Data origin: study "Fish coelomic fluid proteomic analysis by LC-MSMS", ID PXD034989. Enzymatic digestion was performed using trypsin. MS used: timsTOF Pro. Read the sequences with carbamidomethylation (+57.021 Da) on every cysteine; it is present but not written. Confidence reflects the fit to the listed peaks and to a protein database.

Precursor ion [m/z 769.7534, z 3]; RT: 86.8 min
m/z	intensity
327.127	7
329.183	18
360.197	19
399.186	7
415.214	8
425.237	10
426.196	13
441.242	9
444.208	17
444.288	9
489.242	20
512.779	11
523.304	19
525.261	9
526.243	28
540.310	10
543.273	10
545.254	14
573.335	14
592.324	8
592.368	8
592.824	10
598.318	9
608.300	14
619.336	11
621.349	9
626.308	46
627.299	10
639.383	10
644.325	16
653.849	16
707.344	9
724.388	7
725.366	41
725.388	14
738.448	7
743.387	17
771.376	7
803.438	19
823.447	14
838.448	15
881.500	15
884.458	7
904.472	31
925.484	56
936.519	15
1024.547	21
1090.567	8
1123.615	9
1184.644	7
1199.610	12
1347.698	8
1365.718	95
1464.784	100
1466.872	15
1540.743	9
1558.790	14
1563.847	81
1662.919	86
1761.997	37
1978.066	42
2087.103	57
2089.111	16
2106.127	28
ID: LSQISNLSRPSAKSIYMQRK (prob. 0.90)
Modifications: none; Elemental formula: C99H171N31O30S; Error: -6.3 ppm; Explained intensity: 32%; Bond coverage: 6 of 19; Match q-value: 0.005; Measured neutral mass: 2306.238 Da
Peak labels:
327.127	7	none
329.183	18	b3+
360.197	19	none
399.186	7	none
415.214	8	none
425.237	10	b4-NH3+
426.196	13	none
441.242	9	none
444.208	17	none
444.288	9	none
489.242	20	none
512.779	11	none
523.304	19	none
525.261	9	none
526.243	28	none
540.310	10	none
543.273	10	none
545.254	14	none
573.335	14	none
592.324	8	b11++
592.368	8	none
592.824	10	b11++ isotope
598.318	9	none
608.300	14	none
619.336	11	b12-NH3++
621.349	9	none
626.308	46	b6-NH3+
627.299	10	none
639.383	10	none
644.325	16	none
653.849	16	none
707.344	9	none
724.388	7	y12-NH3++
725.366	41	y5+
725.388	14	none
738.448	7	none
743.387	17	none
771.376	7	none
803.438	19	none
823.447	14	none
838.448	15	y6+
881.500	15	none
884.458	7	none
904.472	31	none
925.484	56	y7+
936.519	15	none
1024.547	21	none
1090.567	8	none
1123.615	9	none
1184.644	7	none
1199.610	12	none
1347.698	8	none
1365.718	95	b13-NH3+
1464.784	100	y12+
1466.872	15	none
1540.743	9	none
1558.790	14	none
1563.847	81	none
1662.919	86	none
1761.997	37	none
1978.066	42	none
2087.103	57	none
2089.111	16	y18-H2O+
2106.127	28	none
Further peaks fit a co-eluting peptide: TVQDTVVVVGANVVSLVHEANR (3+, m/z 769.42): 360.197 y3+, 545.254 b5+, 743.387 b7+, 1024.547 y9+, 1123.615 y10+, 1563.847 y15+, 1662.919 y16+